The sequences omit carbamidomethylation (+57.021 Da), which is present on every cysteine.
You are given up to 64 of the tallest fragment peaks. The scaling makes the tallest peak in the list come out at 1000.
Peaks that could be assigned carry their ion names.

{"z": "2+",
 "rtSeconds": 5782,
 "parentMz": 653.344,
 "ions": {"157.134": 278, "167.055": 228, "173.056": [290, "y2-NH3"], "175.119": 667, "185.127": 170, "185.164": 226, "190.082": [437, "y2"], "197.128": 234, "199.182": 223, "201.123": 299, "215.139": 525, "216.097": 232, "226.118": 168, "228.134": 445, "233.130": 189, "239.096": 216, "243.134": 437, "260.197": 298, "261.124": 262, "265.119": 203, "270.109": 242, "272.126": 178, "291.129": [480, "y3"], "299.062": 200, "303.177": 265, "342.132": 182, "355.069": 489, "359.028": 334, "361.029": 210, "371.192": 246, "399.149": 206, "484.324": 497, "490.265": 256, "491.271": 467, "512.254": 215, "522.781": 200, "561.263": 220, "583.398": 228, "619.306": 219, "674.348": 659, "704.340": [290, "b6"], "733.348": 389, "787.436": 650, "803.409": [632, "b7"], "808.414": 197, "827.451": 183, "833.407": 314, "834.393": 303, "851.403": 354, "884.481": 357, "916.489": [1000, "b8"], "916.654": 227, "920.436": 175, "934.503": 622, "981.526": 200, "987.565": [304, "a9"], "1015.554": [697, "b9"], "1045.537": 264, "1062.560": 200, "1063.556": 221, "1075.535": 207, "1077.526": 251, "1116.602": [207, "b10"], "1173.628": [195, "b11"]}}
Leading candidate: RPTSFDVIVTGN (prob. 0.99)
Chemical formula: C57H92N16O19
Share of listed intensity explained: 22%
Cleavages seen: 6 of 11
Protein match: 3-isopropylmalate dehydrogenase (leuB, O66607)
Position in protein: 233-244

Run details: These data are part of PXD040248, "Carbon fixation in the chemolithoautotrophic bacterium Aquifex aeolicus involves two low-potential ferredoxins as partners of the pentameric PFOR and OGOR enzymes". The sample derives from Aquifex aeolicus. The protease here was trypsin. The mass spectrometer used was Q Exactive, with HCD as the fragmentation method.